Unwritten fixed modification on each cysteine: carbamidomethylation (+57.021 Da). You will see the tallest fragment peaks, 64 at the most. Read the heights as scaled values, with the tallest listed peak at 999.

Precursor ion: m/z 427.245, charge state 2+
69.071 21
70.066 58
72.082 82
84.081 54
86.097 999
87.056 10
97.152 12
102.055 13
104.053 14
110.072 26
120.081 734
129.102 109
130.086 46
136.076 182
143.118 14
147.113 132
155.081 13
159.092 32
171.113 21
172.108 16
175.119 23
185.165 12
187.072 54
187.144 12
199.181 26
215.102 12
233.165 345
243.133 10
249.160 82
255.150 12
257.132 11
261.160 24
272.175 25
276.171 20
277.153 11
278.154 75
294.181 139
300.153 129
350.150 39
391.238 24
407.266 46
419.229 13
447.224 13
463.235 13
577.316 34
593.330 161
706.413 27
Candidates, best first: no confident match
Neutral mass: 852.475 Da

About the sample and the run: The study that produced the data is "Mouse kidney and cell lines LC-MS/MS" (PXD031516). Source species: Mus musculus. Conditions of this sample: genotype: wild type. Protease for the digest: trypsin. MS/MS fragmentation: HCD.